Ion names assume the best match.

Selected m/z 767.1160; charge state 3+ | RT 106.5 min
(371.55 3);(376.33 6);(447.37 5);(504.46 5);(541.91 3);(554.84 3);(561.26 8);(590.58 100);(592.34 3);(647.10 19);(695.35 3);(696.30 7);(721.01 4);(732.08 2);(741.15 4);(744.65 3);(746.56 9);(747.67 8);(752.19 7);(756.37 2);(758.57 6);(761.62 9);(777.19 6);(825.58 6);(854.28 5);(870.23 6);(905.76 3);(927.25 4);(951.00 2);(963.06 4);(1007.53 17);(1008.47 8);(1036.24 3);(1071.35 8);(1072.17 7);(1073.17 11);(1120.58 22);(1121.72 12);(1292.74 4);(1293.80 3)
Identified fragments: y1 (376.33) | y2 (447.37) | y3 (561.26) | y6 (1007.53) | y6(2+) (504.46) | y7 (1120.58) | b9(2+) (590.58) | b10 (1292.74) | b10(2+) (647.10) | b11(2+) (695.35) | b12(2+) (777.19) | b13(2+) (870.23) | b14(2+) (927.25) | y6 13C (1008.47) | y7 13C (1121.72) | b10 13C (1293.80)
Top hit: (+229.16)-GQLGRPILDIPYWNAK(+229.16), 99%
Modified residues: a TMT 6/10/11-plex tag on the N-terminus and a TMT 6/10/11-plex tag on K16
Molecular formula: C102[13C]8H173N25[15N]2O26
Matched intensity: 65%
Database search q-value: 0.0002
Protein: E3 ubiquitin-protein ligase MYCBP2 (Mycbp2, Q7TPH6)
Organism: Mus musculus
Observed mass: 2298.326 Da

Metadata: This one is from Mus musculus. The sample was digested using trypsin. Fragmentation: CID. Fragments were measured at unit resolution, so match them within 0.5 m/z.